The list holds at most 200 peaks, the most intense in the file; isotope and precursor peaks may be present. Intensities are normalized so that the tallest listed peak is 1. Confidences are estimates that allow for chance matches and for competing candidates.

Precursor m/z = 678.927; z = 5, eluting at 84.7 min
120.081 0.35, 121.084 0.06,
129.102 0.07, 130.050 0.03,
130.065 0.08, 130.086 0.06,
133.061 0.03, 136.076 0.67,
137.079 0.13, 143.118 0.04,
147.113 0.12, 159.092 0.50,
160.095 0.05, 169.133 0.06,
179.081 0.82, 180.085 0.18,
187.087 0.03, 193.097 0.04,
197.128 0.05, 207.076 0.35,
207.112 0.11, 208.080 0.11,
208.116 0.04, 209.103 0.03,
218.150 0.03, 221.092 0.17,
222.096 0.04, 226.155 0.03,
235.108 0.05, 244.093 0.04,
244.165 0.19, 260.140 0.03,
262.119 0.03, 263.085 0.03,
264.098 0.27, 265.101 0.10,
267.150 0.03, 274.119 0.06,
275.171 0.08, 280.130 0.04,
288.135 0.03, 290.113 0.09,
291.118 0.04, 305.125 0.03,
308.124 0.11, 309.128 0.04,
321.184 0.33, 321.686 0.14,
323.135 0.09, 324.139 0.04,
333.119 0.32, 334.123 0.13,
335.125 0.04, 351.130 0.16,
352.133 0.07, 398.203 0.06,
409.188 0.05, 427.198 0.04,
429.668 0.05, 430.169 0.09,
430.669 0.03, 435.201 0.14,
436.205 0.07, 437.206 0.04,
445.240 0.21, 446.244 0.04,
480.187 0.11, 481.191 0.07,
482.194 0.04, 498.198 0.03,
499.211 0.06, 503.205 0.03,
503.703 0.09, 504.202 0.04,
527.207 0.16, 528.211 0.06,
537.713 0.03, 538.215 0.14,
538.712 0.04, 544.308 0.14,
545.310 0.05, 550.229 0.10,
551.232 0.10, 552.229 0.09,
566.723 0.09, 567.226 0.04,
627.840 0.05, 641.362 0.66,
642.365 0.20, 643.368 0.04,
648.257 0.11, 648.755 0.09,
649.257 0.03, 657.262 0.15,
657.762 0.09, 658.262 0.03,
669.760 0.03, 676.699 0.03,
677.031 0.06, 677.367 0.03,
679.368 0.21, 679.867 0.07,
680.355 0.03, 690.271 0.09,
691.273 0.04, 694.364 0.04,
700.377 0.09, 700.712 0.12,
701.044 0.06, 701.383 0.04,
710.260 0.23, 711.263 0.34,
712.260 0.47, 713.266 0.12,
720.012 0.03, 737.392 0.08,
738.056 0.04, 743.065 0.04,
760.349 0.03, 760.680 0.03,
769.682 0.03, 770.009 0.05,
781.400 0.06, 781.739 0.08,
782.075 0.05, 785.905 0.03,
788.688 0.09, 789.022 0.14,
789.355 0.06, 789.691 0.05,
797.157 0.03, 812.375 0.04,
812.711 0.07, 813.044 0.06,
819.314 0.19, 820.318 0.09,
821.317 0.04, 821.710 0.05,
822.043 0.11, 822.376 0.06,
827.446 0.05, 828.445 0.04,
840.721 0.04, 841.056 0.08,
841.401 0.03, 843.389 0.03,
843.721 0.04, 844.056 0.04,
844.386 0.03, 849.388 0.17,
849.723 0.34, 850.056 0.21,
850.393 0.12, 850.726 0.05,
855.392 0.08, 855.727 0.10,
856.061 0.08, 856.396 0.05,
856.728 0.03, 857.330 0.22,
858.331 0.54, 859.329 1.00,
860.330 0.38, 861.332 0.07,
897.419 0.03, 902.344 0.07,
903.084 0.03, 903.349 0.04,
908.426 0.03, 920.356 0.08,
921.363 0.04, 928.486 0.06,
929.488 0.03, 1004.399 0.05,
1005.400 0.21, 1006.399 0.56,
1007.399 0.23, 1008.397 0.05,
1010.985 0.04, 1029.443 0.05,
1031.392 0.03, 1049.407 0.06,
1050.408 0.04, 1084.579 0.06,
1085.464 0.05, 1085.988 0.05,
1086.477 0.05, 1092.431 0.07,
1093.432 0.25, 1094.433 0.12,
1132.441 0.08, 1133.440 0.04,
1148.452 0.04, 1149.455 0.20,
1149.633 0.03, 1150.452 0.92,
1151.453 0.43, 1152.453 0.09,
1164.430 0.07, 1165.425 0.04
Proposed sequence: C[+39.9949]FVHYETEDQAVETRHALHGVTWPVSNPK
Confidence: 0.70
Also possible: something else, 0.30
Annotated peaks: 120.081 Imm-F, 121.084 Imm-F isotope, 129.102 y_1-H2O, 130.086 y_1-NH3, 136.076 Imm-Y, 137.079 Imm-Y isotope, 147.113 y_1, 159.092 Imm-W, 160.095 Imm-W isotope, 226.155 y_2-H2O, 244.165 y_2, 263.085 a_2, 321.184 y_6^2, 321.686 y_6^2 isotope, 398.203 int(PVSN), 430.169 int(HYE), 445.240 y_4, 446.244 y_4 isotope, 499.211 a_4, 527.207 b_4, 528.211 b_4 isotope, 544.308 y_5, 545.310 y_5 isotope, 641.362 y_6, 642.365 y_6 isotope, 643.368 y_6 2nd isotope, 676.699 y_18^3, 677.031 y_18^3 isotope, 677.367 y_18^3 2nd isotope, 690.271 b_5, 691.273 b_5 isotope, 700.377 y_19^3, 700.712 y_19^3 isotope, 701.044 y_19^3 2nd isotope, 701.383 y_19^3 3rd isotope, 743.065 y_20^3, 769.682 b_19^3, 781.400 y_21^3, 781.739 y_21^3 isotope, 782.075 y_21^3 2nd isotope, 788.688 b_20^3, 789.022 b_20^3 isotope, 789.355 b_20^3 2nd isotope, 789.691 b_20^3 3rd isotope, 819.314 b_6, 820.318 b_6 isotope, 821.317 b_6 2nd isotope, 821.710 b_21^3, 822.043 b_21^3 isotope, 822.376 b_21^3 2nd isotope, 827.446 y_7, 828.445 y_7 isotope, 855.392 b_22^3, 855.727 b_22^3 isotope, 856.061 b_22^3 2nd isotope, 856.396 b_22^3 3rd isotope, 902.344 b_7-H2O, 903.349 b_7-H2O isotope, 920.356 b_7, 921.363 b_7 isotope, 928.486 y_8, 929.488 y_8 isotope, 1031.392 b_8-H2O, 1049.407 b_8, 1050.408 b_8 isotope, 1084.579 y_10, 1164.430 b_9, 1165.425 b_9 isotope

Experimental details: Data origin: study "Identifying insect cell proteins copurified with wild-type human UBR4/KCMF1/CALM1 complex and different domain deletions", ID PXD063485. Sampled organism(s): Trichoplusia ni. Human UBR4/KCMF1/CALM1 E4 ubiquitin ligase complexes (wild type and deletions of the KCMF1 ZZ-DZB domain, the UBR4 BS2 domain or the UBR4 UBL domain) were purified from insect cells. LC-MS identified insect proteins that copurify with the complexes, looking for proteins lost on domain deletion. Digests with three proteases were used to map the native N-termini of the copurified proteins. Each run is a combined search result covering several complex variants. Recorded for this sample: strain: High Five cells; material: purified recombinant human UBR4/KCMF1/CALM1 complex with copurified insect proteins; extract: HisTrap affinity and size-exclusion purification. Digest: trypsin. The instrument was Orbitrap Exploris 480, and the fragmentation method was HCD.